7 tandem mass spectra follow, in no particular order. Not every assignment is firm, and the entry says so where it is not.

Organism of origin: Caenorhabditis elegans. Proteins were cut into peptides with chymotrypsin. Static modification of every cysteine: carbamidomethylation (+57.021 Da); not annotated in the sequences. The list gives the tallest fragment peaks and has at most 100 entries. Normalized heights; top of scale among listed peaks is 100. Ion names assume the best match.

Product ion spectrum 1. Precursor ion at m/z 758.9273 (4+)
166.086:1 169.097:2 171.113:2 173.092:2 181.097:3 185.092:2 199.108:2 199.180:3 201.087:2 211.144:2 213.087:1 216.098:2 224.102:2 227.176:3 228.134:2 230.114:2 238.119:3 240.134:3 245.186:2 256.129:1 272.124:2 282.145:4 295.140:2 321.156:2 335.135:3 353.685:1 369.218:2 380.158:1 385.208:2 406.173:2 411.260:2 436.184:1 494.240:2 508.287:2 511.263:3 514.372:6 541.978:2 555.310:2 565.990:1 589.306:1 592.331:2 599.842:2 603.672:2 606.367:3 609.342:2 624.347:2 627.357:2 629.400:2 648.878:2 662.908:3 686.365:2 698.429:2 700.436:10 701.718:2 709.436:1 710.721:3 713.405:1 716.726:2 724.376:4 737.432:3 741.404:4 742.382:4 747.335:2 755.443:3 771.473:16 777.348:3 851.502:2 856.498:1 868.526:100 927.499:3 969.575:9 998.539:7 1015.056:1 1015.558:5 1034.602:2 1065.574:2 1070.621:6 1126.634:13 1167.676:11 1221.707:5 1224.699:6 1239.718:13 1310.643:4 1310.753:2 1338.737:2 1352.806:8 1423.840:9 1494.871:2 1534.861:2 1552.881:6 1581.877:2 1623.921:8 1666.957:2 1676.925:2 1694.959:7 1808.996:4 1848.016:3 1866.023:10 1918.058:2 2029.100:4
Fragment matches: 169.097 [int(PA)]; 171.113 [int(PT-CO)]; 173.092 [int(AE-CO)]; 181.097 [int(PT-H2O)]; 199.108 [int(PT)]; 201.087 [int(AE)]; 227.176 [y2-H2O]; 238.119 [int(GPT-H2O)]; 240.134 [b2-H2O]; 245.186 [y2]; 256.129 [int(GPT)]; 272.124 [int(AEA)]; 385.208 [int(IAEA)]; 511.263 [int(PAADR)]; 514.372 [y4]; 541.978 [b15^3+]; 555.310 [b10-NH3^2+]; 603.672 [b17^3+]; 624.347 [int(PAADRI)]; 629.400 [y5]; 686.365 [b6]; 700.436 [y6]; 771.473 [y7]; 851.502 [y8-NH3]; 868.526 [y8]; 927.499 [b8]; 969.575 [y9]; 998.539 [b9]; 1070.621 [y10]; 1126.634 [b10]; 1167.676 [y11]; 1221.707 [b11-H2O]; 1224.699 [y12]; 1239.718 [b11]; 1338.737 [y13]; 1352.806 [b12]; 1423.840 [b13]; 1534.861 [b14-H2O]; 1552.881 [b14]; 1623.921 [b15]; 1666.957 [a16]; 1694.959 [b16]; 1808.996 [b17]; 1848.016 [b18-H2O]; 1866.023 [b18]
Peptide: KENASRIQAKIIAEAANGPTTPAADRILL
Assignment confidence: very strong, 99%
PTMs: none; Precursor error: +0.7 ppm; Measured neutral mass: 3031.680 Da

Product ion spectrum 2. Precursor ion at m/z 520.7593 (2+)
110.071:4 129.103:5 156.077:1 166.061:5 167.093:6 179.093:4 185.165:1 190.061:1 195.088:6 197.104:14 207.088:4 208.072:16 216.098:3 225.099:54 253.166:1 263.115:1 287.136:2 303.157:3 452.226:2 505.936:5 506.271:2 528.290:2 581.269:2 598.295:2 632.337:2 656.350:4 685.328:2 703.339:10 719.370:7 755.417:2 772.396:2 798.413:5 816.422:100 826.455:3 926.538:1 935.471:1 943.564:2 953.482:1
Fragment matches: 110.071 [imm. H]; 197.104 [a2]; 207.088 [b2-H2O]; 216.098 [int(SQ)]; 225.099 [b2]; 598.295 [int(PSQRE)]; 632.337 [y5]; 685.328 [int(PSQRES)]; 719.370 [y6]; 798.413 [y7-H2O]; 816.422 [y7]; 935.471 [y8-H2O]; 953.482 [y8]
Peptide: SHPSQRESL
Assignment confidence: very strong, 99%
PTMs: none; Precursor error: -0.6 ppm; Measured neutral mass: 1039.504 Da

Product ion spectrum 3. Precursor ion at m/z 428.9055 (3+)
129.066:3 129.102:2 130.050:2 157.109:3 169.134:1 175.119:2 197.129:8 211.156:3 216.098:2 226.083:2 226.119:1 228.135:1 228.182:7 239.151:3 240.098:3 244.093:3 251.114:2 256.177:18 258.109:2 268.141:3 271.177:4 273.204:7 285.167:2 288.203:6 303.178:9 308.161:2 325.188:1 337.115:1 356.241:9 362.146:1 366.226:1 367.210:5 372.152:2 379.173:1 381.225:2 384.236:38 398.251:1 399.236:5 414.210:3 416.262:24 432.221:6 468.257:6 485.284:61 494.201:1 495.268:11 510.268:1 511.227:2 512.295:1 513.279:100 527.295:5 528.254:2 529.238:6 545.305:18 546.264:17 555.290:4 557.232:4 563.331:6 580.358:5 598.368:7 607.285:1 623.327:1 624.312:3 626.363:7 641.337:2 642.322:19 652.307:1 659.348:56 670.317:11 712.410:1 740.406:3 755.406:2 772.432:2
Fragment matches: 216.098 [int(NE-CO)]; 226.083 [int(NE-H2O)]; 228.135 [int(VQ)]; 228.182 [a2]; 239.151 [b2-NH3]; 240.098 [int(QE-H2O)]; 244.093 [int(NE)]; 256.177 [b2]; 258.109 [int(QE)]; 271.177 [y2-NH3]; 285.167 [int(QR)]; 288.203 [y2]; 356.241 [a3]; 366.226 [b3-H2O]; 367.210 [b3-NH3]; 372.152 [int(NEQ)]; 384.236 [b3]; 398.251 [y3-H2O]; 399.236 [y3-NH3]; 414.210 [int(EQR)]; 416.262 [y3]; 485.284 [a4]; 495.268 [b4-H2O]; 513.279 [b4]; 527.295 [y4-H2O]; 528.254 [int(NEQR)]; 545.305 [y4]; 598.368 [a5]; 626.363 [b5]; 641.337 [y5-H2O]; 642.322 [y5-NH3]; 659.348 [y5]; 712.410 [a6]; 740.406 [b6]; 755.406 [y6-NH3]; 772.432 [y6]
Peptide: RVQEINEQRL
Assignment confidence: very strong, 99%
PTMs: none; Precursor error: +0.1 ppm; Measured neutral mass: 1283.695 Da

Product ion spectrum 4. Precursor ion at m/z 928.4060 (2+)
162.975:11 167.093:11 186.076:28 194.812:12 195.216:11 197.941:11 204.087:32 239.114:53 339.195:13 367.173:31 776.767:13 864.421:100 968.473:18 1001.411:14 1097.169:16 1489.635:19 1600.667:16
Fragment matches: 239.114 [b2]; 367.173 [b3]; 1489.635 [y13]; 1600.667 [y14-NH3]
Peptide: THQLEDAEERADQAEN
Assignment confidence: weak, 60%
Measured neutral mass: 1854.797 Da

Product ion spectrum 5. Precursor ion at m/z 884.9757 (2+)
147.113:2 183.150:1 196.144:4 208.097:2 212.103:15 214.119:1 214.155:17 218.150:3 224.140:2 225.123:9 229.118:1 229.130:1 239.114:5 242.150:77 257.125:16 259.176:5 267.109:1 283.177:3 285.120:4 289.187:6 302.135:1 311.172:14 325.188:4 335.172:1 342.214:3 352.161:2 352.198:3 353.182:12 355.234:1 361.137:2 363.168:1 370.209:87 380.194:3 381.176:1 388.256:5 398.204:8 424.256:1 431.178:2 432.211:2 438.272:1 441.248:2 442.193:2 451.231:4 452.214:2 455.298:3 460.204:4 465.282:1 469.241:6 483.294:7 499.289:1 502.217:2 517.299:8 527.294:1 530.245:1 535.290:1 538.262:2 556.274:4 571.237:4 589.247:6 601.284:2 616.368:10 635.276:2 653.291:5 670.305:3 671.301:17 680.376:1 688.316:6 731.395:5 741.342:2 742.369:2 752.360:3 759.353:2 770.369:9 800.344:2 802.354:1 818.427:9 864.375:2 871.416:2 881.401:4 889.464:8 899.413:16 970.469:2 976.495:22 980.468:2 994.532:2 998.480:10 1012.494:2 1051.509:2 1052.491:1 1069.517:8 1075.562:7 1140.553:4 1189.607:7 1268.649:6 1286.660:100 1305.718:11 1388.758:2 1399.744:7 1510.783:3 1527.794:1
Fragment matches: 147.113 [y1]; 212.103 [int(PN)]; 214.119 [int(NV)]; 214.155 [a2]; 218.150 [y2]; 224.140 [b2-H2O]; 225.123 [b2-NH3]; 229.118 [int(VE)]; 229.130 [int(QQ-CO)]; 242.150 [b2]; 257.125 [int(QQ)]; 289.187 [y3]; 302.135 [int(SDV)]; 311.172 [int(PNV)]; 325.188 [int(IPN)]; 342.214 [a3]; 352.198 [b3-H2O]; 353.182 [b3-NH3]; 361.137 [int(SASD)]; 370.209 [b3]; 388.256 [y4]; 398.204 [int(PNVS)]; 424.256 [int(IPNV)]; 431.178 [int(SDVE)]; 455.298 [a4]; 465.282 [b4-H2O]; 469.241 [int(PNVSA)]; 483.294 [b4]; 499.289 [y5-H2O]; 517.299 [y5]; 556.274 [int(PNVSAS)]; 616.368 [y6]; 731.395 [y7]; 818.427 [y8]; 889.464 [y9]; 976.495 [y10]; 1075.562 [y11]; 1189.607 [y12]; 1268.649 [y13-H2O]; 1286.660 [y13]; 1399.744 [y14]; 1510.783 [y15-NH3]; 1527.794 [y15]
Peptide: IQQIPNVSASDVEVAAK
Assignment confidence: very strong, 99%
PTMs: none; Precursor error: +0.1 ppm; Measured neutral mass: 1767.937 Da

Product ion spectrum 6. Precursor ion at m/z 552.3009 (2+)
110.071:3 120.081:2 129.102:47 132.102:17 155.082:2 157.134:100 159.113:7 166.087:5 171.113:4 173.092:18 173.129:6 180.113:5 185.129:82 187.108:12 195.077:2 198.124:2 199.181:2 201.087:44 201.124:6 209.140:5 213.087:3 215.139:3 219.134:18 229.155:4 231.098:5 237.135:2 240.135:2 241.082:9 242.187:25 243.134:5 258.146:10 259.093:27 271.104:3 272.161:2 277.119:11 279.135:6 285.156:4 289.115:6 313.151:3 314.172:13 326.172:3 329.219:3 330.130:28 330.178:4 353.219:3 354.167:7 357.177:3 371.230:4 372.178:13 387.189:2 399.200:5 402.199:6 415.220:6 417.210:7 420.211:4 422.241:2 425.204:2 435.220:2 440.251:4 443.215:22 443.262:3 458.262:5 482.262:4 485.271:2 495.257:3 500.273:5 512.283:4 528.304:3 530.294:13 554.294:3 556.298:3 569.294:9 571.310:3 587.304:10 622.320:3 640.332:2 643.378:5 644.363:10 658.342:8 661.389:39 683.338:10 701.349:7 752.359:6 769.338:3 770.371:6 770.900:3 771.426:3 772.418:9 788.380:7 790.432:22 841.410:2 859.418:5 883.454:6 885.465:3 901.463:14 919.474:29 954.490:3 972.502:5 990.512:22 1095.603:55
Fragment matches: 132.102 [y1]; 157.134 [a2]; 173.092 [int(AE-CO)]; 185.129 [b2]; 201.087 [int(AE)]; 201.124 [y2-H2O]; 215.139 [int(EL-CO)]; 219.134 [y2]; 231.098 [int(EE-CO)]; 241.082 [int(EE-H2O)]; 242.187 [int(LK)]; 243.134 [int(EL)]; 259.093 [int(EE)]; 271.104 [int(SNS-H2O)]; 289.115 [int(SNS)]; 314.172 [b3]; 329.219 [int(LKS)]; 330.130 [int(AEE)]; 330.178 [int(KSN)]; 353.219 [int(ELK-H2O)]; 354.167 [int(EEL-H2O)]; 371.230 [int(ELK)]; 372.178 [int(EEL)]; 402.199 [y4-H2O]; 415.220 [a4]; 417.210 [int(KSNS)]; 420.211 [y4]; 425.204 [b4-H2O]; 443.215 [b4]; 443.262 [int(LKSN)]; 458.262 [int(ELKS)]; 500.273 [int(EELK)]; 528.304 [a5]; 530.294 [y5-H2O]; 556.298 [b5]; 643.378 [y6-H2O]; 644.363 [y6-NH3]; 661.389 [y6]; 771.426 [b7]; 772.418 [y7-H2O]; 790.432 [y7]; 885.465 [b8]; 901.463 [y8-H2O]; 919.474 [y8]; 954.490 [b9-H2O]; 972.502 [b9]; 990.512 [y9]
Peptide: LAEELKSNSL
Assignment confidence: very strong, 99%
PTMs: none; Precursor error: +0.2 ppm; Measured neutral mass: 1102.587 Da

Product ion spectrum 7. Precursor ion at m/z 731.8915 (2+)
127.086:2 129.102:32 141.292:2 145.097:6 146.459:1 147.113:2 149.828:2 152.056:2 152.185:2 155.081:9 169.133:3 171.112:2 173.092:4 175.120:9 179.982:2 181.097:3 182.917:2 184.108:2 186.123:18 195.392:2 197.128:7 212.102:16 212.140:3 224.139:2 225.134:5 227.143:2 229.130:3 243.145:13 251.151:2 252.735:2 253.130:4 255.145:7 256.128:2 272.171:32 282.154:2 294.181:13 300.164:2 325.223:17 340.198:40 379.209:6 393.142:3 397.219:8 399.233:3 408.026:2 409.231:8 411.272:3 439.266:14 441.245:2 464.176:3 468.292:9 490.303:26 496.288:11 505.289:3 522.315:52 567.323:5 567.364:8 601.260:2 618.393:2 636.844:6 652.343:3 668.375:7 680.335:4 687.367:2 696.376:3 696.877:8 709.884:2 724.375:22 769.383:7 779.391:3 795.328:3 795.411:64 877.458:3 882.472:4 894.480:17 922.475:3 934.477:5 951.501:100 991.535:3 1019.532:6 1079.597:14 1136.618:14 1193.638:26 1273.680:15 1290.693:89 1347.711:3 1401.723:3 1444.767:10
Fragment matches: 145.097 [a2]; 155.081 [b2-H2O]; 171.112 [int(VA)]; 173.092 [b2]; 175.120 [y1]; 186.123 [int(GK)]; 212.102 [int(PGG)]; 243.145 [int(GGK)]; 251.151 [int(LH)]; 255.145 [y2-NH3]; 256.128 [int(TPG)]; 272.171 [y2]; 340.198 [int(PGGK)]; 397.219 [int(PGGKG)]; 409.231 [y3]; 496.288 [int(PGGKGV)]; 505.289 [y4-NH3]; 522.315 [y4]; 636.844 [y13-H2O^2+]; 668.375 [b8]; 687.367 [y14-H2O^2+]; 696.376 [y14^2+]; 724.375 [y6]; 795.411 [y7]; 877.458 [y8-NH3]; 894.480 [y8]; 934.477 [y9-NH3]; 951.501 [y9]; 1079.597 [y10]; 1136.618 [y11]; 1193.638 [y12]; 1290.693 [y13]
Peptide: ATPGGKGVASDLHPR
Assignment confidence: very strong, 99%
PTMs: none; Precursor error: -0.3 ppm; Measured neutral mass: 1461.768 Da